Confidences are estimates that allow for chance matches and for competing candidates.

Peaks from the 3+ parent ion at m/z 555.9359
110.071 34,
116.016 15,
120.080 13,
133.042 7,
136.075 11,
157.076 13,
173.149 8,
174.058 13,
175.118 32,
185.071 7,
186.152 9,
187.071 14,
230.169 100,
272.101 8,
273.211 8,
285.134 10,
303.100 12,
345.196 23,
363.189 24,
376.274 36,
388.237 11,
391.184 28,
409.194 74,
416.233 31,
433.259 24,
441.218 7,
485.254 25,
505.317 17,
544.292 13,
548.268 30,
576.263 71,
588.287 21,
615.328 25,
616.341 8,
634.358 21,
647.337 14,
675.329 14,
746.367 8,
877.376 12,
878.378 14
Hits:
  (tmt)-DAC(cam)VISSDFHER selected as M+1 - good, 90%
Formula: C67[13C]4H110N19[15N]O24S
Theoretical neutral mass: 1663.7827 Da
Observed mass: 1664.786 Da (M+1 peak)
Order taken from the database: S6-D8, H10-E11
Annotation:
y1 +R	175.118
y3 +HE	441.218
y4 +F	588.287
y7 +SSD	877.376
b1 +(tmt)-D	345.196
b2 +A	416.233
b3 +C(cam)	576.263
b4 +V	675.329
a2	388.237
a3	548.268
a4	647.337
imm(H)	110.071
imm(F)	120.080
imm(C(cam))	133.042
whole tag	230.169
y7 13C	878.378

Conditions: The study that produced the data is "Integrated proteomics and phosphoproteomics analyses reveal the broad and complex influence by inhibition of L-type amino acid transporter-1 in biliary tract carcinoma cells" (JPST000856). Sample species: Homo sapiens. Recorded for this sample: strain: HuCCT1; material: biliary tract cancer cells; extract: whole proteome. Proteolysis was carried out with trypsin. The instrument was Q Exactive.